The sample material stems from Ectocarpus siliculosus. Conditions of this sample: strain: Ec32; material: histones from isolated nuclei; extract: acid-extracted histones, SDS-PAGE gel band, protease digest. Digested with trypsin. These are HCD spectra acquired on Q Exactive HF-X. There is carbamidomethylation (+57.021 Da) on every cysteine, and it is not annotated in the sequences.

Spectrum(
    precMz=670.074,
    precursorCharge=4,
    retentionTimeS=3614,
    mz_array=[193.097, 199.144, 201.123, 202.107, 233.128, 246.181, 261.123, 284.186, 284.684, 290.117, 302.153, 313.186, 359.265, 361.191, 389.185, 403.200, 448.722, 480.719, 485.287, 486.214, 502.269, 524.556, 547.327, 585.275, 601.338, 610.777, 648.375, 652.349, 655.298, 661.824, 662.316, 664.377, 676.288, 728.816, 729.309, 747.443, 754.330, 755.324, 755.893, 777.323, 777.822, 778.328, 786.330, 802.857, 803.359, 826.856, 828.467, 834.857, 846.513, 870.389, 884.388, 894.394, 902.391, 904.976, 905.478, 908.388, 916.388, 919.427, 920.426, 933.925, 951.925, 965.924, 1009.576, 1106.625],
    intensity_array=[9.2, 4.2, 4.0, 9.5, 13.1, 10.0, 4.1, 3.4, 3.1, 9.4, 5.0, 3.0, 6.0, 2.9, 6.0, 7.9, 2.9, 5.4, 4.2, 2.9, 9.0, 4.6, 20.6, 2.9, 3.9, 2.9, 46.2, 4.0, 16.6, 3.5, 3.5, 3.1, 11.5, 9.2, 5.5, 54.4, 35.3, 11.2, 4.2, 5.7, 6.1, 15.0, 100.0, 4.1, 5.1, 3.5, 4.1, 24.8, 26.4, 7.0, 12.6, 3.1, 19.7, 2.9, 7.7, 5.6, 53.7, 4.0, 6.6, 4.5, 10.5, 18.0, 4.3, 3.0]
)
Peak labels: 246.18: y2 +VK | 359.27: y3 +I | 547.33: y5 +GM | 648.38: y6 +T | 747.44: y7 +V | 846.51: y8 +V | 1009.58: y9 +Y | 1106.63: y10 +P | 655.30: b11^2+ | 728.82: b12^2+ +M[Oxidation] | 486.21: b12^3+ | 786.33: b13^2+ +D | 524.56: b13^3+ | 834.86: b14^2+ +P | 916.39: b15^2+ +Y | 965.92: b16^2+ +V | 777.32: b13-H2O^2+ | 777.82: b13-NH3^2+ | 193.10: a2 | 199.14: internal VV | 201.12: internal VT | 233.13: internal PY-CO | 261.12: internal PY | 290.12: internal TGM | 302.15: internal GMI | 389.19: internal VTGM | 403.20: internal TGMI
Possible identities:
1) GYFEDRRPSSNM[Oxidation]DPYVVTGMIVK - probable, 90%
Formula: C117H181N31O37S2; Theoretical neutral mass: 2676.2676 Da; Explained intensity: 65%; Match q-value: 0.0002; Order taken from the database: G1-N11, G19-M20, V22-K23